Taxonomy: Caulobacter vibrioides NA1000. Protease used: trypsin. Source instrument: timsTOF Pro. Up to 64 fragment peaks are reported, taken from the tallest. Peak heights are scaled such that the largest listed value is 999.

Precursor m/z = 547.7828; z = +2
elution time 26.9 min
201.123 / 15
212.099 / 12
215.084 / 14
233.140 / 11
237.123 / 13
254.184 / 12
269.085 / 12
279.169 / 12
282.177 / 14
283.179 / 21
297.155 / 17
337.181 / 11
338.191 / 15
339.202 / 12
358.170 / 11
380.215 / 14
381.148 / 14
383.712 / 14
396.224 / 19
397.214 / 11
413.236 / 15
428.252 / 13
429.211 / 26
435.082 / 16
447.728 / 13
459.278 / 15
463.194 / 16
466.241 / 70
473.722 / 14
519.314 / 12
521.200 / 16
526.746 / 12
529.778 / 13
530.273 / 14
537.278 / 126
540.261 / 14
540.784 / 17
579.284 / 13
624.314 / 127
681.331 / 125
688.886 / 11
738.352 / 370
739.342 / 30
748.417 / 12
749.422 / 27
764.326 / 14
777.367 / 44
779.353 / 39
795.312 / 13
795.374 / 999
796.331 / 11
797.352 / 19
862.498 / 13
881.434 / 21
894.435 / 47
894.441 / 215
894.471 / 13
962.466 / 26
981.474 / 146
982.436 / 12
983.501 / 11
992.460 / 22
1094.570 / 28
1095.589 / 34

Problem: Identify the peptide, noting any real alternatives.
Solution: LSVGGGSASFGR 99%

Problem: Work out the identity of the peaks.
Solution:
b2+	201.12
b4-H2O+	339.20
b5-H2O+	396.22
y10++	447.73
y4+	466.24
y5+	537.28
y6+	624.31
y7+	681.33
y8+	738.35
y9-H2O+	777.37
y9+	795.37
y10+	894.44
y11+	981.47

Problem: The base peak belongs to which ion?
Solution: Ion: y9+. m/z: 795.374. Corresponds to the last 9 residues (GGGSASFGR), charge 1+.

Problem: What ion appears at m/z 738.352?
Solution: mz=738.352; ion=y8+; description=the last 8 residues (GGSASFGR), charge 1+

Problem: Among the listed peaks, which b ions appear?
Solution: b2.